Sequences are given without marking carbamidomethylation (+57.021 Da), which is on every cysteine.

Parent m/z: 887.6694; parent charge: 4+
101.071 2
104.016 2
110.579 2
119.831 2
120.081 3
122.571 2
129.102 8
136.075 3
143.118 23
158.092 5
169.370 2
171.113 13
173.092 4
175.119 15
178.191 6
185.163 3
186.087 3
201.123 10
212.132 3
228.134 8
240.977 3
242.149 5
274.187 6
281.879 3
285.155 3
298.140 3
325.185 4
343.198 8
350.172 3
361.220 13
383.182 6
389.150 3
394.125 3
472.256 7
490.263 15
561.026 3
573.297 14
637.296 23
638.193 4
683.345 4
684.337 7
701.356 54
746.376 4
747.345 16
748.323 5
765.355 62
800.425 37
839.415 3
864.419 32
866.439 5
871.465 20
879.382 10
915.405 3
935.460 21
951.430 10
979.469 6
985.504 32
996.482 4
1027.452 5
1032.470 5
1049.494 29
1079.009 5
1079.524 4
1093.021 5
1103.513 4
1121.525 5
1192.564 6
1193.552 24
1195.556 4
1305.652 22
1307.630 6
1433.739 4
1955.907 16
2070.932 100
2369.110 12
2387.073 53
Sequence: GLATFCLDKDALKDEYDDLSDLNAVQM[Oxidation]ESVR 0.99
Formula: C150H239N39O56S2; Monoisotopic mass: 3546.6494 Da; Measured neutral mass: 3546.648 Da; Order not fixed by the main ion series: G1-L2, C6-D10, D14-E15, Y16-D17, L19-D21, M27-E28
Assigned peaks: y1 +R = 175.119, y2 +V = 274.187, y3 +S = 361.220, y5 +M[Oxidation]E = 637.296, y6 +Q = 765.355, y6++ = 383.182, y7 +V = 864.419, y8 +A = 935.460, y9 +N = 1049.494, b2 +GL = 171.113, b3 +A = 242.149, b4 +T = 343.198, b5 +F = 490.263, b10 = 1121.525, b11 +A = 1192.564, b12 +L = 1305.652, b13 +K = 1433.739, b15++ +DE = 839.415, b17 +YD = 1955.907, b18 +D = 2070.932, b21++ +LSD = 1193.552, y1-NH3 = 158.092, y5-CH4SO = 573.297, y6-CH4SO = 701.356, y6-H2O = 747.345, y6-NH3 = 748.323, y7-CH4SO = 800.425, y8-CH4SO = 871.465, y9-CH4SO = 985.504, y9-NH3 = 1032.470, b4-H2O = 325.185, b5-H2O = 472.256, b10-H2O = 1103.513, b18-NH3++ = 1027.452, a2 = 143.118, int. AT = 173.092, int. NA = 186.087, int. LS = 201.123, int. LN = 228.134, int. NAV = 285.155, int. CLD = 389.150, int. YDD = 394.125, imm(Q) = 101.071, imm(F) = 120.081, imm(Y) = 136.075

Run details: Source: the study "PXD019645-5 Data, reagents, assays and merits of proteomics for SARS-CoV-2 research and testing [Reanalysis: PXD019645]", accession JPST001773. The peptides come from proteins digested with trypsin. The instrument used was Orbitrap Fusion Lumos.